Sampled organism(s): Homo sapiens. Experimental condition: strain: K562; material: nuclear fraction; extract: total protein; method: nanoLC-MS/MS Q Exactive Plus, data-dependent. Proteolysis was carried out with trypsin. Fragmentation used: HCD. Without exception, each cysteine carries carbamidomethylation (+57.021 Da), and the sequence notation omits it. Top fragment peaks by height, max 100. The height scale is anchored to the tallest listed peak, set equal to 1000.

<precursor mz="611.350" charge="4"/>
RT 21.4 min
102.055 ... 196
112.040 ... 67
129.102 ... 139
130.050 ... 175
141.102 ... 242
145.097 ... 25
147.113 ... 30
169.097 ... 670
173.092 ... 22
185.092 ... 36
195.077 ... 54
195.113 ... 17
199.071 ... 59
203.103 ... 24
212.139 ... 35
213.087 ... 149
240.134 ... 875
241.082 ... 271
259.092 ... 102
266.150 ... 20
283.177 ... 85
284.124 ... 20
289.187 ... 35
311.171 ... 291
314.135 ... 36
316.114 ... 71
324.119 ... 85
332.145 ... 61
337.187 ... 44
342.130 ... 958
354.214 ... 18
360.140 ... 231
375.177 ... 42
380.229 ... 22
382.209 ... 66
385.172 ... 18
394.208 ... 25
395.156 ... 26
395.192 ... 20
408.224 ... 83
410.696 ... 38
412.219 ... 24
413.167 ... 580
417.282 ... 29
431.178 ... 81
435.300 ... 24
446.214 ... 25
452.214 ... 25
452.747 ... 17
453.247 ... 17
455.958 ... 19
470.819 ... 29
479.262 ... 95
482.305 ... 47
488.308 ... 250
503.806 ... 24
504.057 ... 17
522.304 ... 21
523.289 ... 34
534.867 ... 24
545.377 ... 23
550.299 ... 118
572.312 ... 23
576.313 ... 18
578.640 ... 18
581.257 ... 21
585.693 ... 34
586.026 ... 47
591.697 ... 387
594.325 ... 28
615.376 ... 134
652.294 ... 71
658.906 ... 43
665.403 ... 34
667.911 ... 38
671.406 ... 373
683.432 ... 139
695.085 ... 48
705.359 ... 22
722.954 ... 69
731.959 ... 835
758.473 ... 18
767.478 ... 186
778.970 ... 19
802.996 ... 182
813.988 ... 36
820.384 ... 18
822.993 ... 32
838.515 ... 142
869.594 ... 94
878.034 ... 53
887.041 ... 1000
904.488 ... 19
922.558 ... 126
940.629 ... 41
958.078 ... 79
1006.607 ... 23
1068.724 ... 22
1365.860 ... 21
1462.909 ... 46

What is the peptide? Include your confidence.
1) [Acetyl]-SETAPAAPAAAPPAEKAPVKKKAAK (0.99)

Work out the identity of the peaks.
102.055 is a1, 129.102 is y1-H2O, 130.050 is b1, 141.102 is internal AP-CO, 145.097 is y3 2+, 147.113 is y1, 169.097 is internal AP, 173.092 is internal TA, 195.113 is internal PP, 240.134 is internal APA, 241.082 is b2-H2O, 259.092 is b2, 266.150 is internal APP, 289.187 is y3, 311.171 is internal APAA, 332.145 is a3, 337.187 is internal PAAP, 342.130 is b3-H2O, 360.140 is b3, 395.192 is internal PPAE, 408.224 is internal PAAPA, 413.167 is b4-H2O, 417.282 is y4, 431.178 is b4, 435.300 is y8 2+, 455.958 is y13 3+, 470.819 is y9 2+, 479.262 is internal PAAPAA, 488.308 is y14 3+, 523.289 is internal PPAEK, 534.867 is y10 2+, 545.377 is y5, 581.257 is b6-H2O, 591.697 is y18 3+, 594.325 is internal PPAEKA, 615.376 is y19 3+, 652.294 is b7-H2O, 671.406 is y21 3+, 683.432 is y13 2+, 695.085 is y22 3+, 722.954 is y14-H2O 2+, 731.959 is y14 2+, 758.473 is y15-H2O 2+, 767.478 is y15 2+, 802.996 is y16 2+, 820.384 is b9-H2O, 838.515 is y17 2+, 869.594 is y8, 878.034 is y18-H2O 2+, 887.041 is y18 2+, 922.558 is y19 2+, 940.629 is y9, 958.078 is y20 2+, 1006.607 is y21 2+, 1068.724 is y10, 1365.860 is y13, 1462.909 is y14

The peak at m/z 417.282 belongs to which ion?
The annotation at m/z 417.282 is y4, which stands for the last 4 residues (KAAK), charge 1+.